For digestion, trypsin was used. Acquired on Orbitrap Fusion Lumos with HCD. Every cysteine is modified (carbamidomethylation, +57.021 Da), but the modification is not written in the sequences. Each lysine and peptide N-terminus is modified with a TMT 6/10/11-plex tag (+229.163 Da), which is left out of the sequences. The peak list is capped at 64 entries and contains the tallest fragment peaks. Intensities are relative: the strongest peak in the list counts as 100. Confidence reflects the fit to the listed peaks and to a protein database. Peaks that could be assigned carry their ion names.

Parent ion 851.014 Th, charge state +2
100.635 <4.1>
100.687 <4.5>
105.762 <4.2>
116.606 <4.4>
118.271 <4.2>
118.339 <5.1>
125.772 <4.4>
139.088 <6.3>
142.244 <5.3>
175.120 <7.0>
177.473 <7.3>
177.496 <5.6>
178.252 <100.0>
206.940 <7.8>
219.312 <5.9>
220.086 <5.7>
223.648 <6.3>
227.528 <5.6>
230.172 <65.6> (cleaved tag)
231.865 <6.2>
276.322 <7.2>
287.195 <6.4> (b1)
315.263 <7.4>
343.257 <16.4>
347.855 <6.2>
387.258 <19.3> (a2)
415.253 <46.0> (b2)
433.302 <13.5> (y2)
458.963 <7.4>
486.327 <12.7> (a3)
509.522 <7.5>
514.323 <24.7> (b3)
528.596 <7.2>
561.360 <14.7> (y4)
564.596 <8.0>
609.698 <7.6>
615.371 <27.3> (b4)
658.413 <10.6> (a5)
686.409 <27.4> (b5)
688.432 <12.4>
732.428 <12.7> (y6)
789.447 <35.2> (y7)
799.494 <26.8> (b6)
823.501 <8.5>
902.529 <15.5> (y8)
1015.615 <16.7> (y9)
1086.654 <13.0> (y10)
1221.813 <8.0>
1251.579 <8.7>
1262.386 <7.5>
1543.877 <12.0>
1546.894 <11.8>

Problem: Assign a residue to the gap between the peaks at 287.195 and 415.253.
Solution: The two peaks differ by 128.058; this matches glutamine (Q), residue mass 128.059.

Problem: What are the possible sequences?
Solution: GQVTALLGGNGAGK (0.99)

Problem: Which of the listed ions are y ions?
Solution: y2, y4, y6, y7, y8, y9 and y10.

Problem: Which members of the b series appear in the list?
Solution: b1, b2, b3, b4, b5 and b6.